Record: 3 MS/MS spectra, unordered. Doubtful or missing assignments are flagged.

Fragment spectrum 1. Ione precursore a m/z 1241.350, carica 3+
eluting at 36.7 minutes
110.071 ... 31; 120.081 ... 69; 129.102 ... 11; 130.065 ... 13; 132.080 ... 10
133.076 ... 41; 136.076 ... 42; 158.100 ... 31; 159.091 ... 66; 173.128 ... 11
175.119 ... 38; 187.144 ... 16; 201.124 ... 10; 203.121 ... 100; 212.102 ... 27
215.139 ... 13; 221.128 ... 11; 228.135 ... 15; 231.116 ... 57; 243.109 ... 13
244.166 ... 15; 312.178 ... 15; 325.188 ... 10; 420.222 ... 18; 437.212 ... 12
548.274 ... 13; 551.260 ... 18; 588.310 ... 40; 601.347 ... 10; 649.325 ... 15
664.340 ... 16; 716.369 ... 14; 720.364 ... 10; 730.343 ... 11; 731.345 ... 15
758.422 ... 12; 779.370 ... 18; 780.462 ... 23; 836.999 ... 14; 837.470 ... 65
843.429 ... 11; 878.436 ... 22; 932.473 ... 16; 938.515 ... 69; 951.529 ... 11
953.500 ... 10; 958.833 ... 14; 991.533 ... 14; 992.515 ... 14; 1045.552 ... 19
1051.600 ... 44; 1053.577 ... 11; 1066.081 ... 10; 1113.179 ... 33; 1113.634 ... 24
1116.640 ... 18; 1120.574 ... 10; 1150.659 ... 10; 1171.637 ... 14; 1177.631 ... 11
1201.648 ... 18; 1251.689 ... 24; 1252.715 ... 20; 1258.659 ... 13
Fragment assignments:
- 175.119: y1 +R
- 1051.600: y19^2
- 951.529: b8-H2O
- 110.071: imm H
- 120.081: imm F
- 159.091: imm W
Candidate: MWPSQLLIFM[Oxidation]MLLAPIIHAFSRAPIPMAVVRR
Est. probability: 30%
Not ruled out: GHFSISIPVKSDIAPVARLLIYAVLPTGDVIGDSAK isolated at M+2, 15%; other, 55%
More than one sequence is compatible with the scan.
Measured neutral mass: 3721.028 Da

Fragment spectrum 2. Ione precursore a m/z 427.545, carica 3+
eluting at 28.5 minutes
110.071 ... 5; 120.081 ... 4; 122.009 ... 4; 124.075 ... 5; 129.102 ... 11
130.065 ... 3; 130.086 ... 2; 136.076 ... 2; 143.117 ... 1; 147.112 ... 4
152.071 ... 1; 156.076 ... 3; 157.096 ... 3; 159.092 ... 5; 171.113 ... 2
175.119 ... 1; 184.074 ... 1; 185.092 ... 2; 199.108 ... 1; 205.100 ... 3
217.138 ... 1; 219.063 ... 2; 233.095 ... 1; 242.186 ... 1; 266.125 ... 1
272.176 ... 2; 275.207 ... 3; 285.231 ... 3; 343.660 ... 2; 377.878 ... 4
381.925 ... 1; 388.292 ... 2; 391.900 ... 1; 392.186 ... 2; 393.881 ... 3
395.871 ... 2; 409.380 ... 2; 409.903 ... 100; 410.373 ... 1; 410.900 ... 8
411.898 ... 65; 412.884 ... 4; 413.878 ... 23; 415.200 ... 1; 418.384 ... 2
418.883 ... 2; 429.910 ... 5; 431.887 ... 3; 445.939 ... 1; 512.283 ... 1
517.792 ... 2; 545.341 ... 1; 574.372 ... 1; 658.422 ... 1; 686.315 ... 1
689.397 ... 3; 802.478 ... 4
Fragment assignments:
- 147.112: y1 +K
- 275.207: y2 +K
- 388.292: y3 +I
- 574.372: y4 +W
- 689.397: y5 +D
- 802.478: y6 +I
- 517.792: y8^2 +TM
- 377.878: y9^3 +P
- 129.102: y1-H2O
- 130.086: y1-NH3
- 122.009: a1
- 219.063: a2
- 159.092: imm W
Candidate: C[Methylthio]PTMIDWIKK
Est. probability: 90%
Not ruled out: none
Measured neutral mass: 1279.613 Da

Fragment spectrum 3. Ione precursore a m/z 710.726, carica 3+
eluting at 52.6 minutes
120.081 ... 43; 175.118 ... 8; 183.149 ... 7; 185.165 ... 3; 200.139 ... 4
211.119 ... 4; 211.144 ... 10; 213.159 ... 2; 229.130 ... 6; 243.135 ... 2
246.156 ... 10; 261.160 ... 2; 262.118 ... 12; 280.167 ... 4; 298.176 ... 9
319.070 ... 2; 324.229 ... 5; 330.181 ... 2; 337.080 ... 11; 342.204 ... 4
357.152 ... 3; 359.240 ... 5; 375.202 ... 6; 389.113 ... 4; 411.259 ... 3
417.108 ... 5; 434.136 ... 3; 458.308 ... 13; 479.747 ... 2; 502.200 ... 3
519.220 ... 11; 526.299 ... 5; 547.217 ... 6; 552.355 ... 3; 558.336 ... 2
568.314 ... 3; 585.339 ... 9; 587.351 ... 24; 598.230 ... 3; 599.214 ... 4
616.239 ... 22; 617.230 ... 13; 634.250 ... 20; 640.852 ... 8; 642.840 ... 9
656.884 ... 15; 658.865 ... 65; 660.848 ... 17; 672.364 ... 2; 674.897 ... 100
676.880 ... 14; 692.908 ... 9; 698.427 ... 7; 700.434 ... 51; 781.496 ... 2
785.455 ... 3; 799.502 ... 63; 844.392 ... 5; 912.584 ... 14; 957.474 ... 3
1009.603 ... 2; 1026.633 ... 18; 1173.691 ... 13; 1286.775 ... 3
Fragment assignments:
- 175.118: y1 +R
- 246.156: y2 +A
- 359.240: y3 +L
- 458.308: y4 +V
- 587.351: y5 +E
- 700.434: y6 +L
- 799.502: y7 +V
- 912.584: y8 +I
- 1026.633: y9 +N
- 1173.691: y10 +F
- 1286.775: y11 +L
- 337.080: b3 +QGC[Trioxidation]
- 434.136: b4 +P
- 547.217: b5 +L
- 634.250: b6 +S
- 844.392: b8 +PL
- 957.474: b9 +L
- 229.130: y2-NH3
- 342.204: y6-NH3^2
- 781.496: y7-H2O
- 1009.603: y9-NH3
- 319.070: b3-H2O
- 417.108: b4-NH3
- 616.239: b6-H2O
- 617.230: b6-NH3
- 519.220: a5
- 183.149: internal PL-CO
- 185.165: internal IV-CO
- 211.144: internal PL
- 213.159: internal IV
- 243.135: internal LE
- 261.160: internal LF
- 262.118: internal FN
- 280.167: internal PLS-H2O
- 298.176: internal PLS
- 324.229: internal PLL
- 375.202: internal LFN
- 411.259: internal LSPL
- 585.339: internal PLLFN
- 698.427: internal PLLFNI
- 120.081: imm F
Candidate: QGC[Trioxidation]PLSPLLFNIVLEVLAR
Est. probability: 85%
Not ruled out: other, 15%
Measured neutral mass: 2129.156 Da

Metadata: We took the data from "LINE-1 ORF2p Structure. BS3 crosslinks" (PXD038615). Sample origin: Homo sapiens. The sample: material: purified full-length ORF2p protein; treatment: BS3 cross-linker. Digestion of the proteins employed trypsin. Acquired on Orbitrap Exploris 480 with HCD.